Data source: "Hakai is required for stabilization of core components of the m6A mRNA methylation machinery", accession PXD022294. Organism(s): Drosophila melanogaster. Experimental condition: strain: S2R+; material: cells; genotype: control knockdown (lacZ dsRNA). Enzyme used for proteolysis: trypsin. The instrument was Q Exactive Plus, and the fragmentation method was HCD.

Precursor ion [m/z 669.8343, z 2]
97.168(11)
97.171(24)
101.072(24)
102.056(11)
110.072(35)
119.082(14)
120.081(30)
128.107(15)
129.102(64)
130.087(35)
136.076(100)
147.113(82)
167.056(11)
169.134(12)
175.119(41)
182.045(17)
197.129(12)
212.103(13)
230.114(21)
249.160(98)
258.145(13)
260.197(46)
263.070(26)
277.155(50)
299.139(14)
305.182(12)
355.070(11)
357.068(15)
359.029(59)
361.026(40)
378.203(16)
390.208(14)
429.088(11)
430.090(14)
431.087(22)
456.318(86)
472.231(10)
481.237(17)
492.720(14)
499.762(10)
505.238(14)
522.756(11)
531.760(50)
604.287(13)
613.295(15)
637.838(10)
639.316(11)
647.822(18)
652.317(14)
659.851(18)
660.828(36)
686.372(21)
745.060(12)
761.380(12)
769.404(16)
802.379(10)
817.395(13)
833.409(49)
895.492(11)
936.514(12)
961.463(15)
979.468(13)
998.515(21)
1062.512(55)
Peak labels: y1+ +K 147.113; y2+ +I 260.197; y4+ +PV 456.318; y6+ +DD 686.372; y7+ +M(+15.99) 833.409; y8+ +Q 961.463; y8++ 481.237; y9+ +T 1062.512; y9++ 531.760; y10++ +Y 613.295; b2+ +LY 277.155; b3+ +T 378.203; y1-H2O+ 129.102; y1-NH3+ 130.087; y7-CH4SO+ 769.404; y8-H2O++ 472.231; y9-CH4SO+ 998.515; y9-CH4SO++ 499.762; y9-H2O++ 522.756; y10-H2O++ 604.287; a2+ 249.160; precursor-CH4SO++ 637.838; precursor-H2O++ 660.828; internal PV-CO 169.134; internal PV 197.129; internal TQ-H2O 212.103; internal TQ 230.114; internal M(+15.99)D 263.070; immonium Q 101.072; immonium Y 136.076
Sequence: LYTQM(+15.99)DDPVIK
How sure: 0.99
Elemental formula: C59H95N13O20S
Mass error: +0.3 ppm
Bond coverage: 8 of 10
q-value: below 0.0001
Species: Drosophila melanogaster
Order not shown by the fragments: P8-V9